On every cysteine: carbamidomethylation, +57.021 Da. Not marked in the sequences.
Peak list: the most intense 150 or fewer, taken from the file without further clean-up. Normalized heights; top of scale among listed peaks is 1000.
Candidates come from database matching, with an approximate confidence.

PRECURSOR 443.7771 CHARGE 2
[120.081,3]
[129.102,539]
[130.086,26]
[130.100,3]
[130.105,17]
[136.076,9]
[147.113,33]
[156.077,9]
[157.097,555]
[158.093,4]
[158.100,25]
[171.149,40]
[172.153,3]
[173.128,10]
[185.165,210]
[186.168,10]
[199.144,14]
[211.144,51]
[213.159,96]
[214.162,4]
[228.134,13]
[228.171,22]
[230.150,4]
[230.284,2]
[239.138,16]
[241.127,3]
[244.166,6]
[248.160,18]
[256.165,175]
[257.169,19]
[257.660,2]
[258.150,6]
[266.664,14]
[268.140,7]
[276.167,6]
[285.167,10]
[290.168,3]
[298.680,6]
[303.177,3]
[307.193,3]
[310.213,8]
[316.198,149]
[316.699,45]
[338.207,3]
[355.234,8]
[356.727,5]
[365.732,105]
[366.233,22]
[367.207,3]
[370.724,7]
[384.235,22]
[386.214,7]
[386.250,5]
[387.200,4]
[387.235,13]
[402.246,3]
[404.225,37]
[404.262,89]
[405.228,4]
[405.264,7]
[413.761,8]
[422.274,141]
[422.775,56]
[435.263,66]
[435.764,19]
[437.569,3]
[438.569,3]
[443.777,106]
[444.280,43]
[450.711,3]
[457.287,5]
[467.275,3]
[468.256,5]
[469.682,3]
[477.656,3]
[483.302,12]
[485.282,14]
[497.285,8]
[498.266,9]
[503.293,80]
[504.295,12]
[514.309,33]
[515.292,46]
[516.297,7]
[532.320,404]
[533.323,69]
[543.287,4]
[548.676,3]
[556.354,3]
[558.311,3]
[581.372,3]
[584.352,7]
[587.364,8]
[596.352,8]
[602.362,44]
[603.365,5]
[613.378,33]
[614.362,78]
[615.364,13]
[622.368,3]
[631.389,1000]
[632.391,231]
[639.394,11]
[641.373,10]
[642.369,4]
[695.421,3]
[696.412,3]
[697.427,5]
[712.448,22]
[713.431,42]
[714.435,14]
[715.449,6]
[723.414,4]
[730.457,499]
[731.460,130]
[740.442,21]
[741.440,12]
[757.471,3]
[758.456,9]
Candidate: (+43.01)-LVVQRTK, probability 0.85
Precursor error: +0.1 ppm | Intensity explained: 83% | Cleavages seen: 6 of 6 | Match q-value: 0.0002 | Residues the ladder does not order: none
What each peak is: 129.102 [a(1)], 130.086 [y(1)-NH3], 130.105 [a(1) isotope], 147.113 [y(1)], 157.097 [b(1)], 158.100 [b(1) isotope], 171.149 [VV-CO internal], 172.153 [VV-CO internal isotope], 199.144 [VV internal], 228.134 [VQ internal], 228.171 [a(2)], 230.150 [y(2)-H2O], 248.160 [y(2)], 256.165 [b(2)], 257.169 [b(2) isotope], 257.660 [y(4)-H2O++], 258.150 [y(4)-NH3++], 266.664 [y(4)++], 285.167 [QR internal], 307.193 [y(5)-H2O++], 316.198 [y(5)++], 316.699 [y(5)++ isotope], 355.234 [b(3)], 356.727 [y(6)-H2O++], 365.732 [y(6)++], 366.233 [y(6)++ isotope], 370.724 [b(6)++], 384.235 [VQR internal], 386.214 [QRT internal], 386.250 [y(3)-H2O], 387.235 [y(3)-NH3], 404.262 [y(3)], 405.264 [y(3) isotope], 435.263 [p-NH3++], 435.764 [p-NH3++ isotope], 443.777 [p++], 444.280 [p++ isotope], 483.302 [VVQR internal], 485.282 [VQRT internal], 514.309 [y(4)-H2O], 515.292 [y(4)-NH3], 516.297 [y(4)-NH3 isotope], 532.320 [y(4)], 533.323 [y(4) isotope], 613.378 [y(5)-H2O], 614.362 [y(5)-NH3], 615.364 [y(5)-NH3 isotope], 622.368 [b(5)-NH3], 631.389 [y(5)], 632.391 [y(5) isotope], 639.394 [b(5)], 712.448 [y(6)-H2O], 713.431 [y(6)-NH3], 714.435 [y(6)-NH3 isotope], 723.414 [b(6)-NH3], 730.457 [y(6)], 731.460 [y(6) isotope], 740.442 [b(6)], 741.440 [b(6) isotope]

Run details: The enzyme used for digestion was trypsin. Spectra were recorded on Orbitrap Exploris 480 using HCD fragmentation.